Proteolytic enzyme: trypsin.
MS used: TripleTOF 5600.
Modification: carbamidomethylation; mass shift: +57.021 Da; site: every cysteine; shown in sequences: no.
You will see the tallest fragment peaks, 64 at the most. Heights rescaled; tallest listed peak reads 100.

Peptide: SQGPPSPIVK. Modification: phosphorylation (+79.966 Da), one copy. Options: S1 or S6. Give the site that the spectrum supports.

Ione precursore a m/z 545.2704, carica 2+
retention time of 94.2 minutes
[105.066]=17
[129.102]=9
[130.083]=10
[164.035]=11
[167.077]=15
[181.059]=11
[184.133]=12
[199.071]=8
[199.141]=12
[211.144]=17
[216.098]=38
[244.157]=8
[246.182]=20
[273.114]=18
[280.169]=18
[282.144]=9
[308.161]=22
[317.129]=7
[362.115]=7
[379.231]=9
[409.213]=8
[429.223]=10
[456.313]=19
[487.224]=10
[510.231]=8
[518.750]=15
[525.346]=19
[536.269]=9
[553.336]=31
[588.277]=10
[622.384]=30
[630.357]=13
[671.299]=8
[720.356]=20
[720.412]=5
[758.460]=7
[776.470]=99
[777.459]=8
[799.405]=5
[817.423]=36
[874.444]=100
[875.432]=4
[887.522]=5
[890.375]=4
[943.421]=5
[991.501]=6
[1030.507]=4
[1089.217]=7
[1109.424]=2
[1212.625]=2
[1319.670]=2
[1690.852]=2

S6 is the site: SQGPPS[Phospho]PIVK. Evidence: b2 at 216.098, y7 at 817.423 and y8 at 874.444. Fits S6. Does not fit S1.

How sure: very strong
Marked peaks:
- y2, 246.182
- y4, 456.313
- y6, 720.356
- y7, 817.423
- y7^2+, 409.213
- y8, 874.444
- b2, 216.098
- b3, 273.114
- b9, 943.421
- y1-H2O, 129.102
- y5-H3PO4, 525.346
- y6-H3PO4, 622.384
- y7-H2O, 799.405
- y8-H3PO4, 776.470
- b2-NH3, 199.071
- parent-H2O^2+, 536.269
- int. PI, 211.144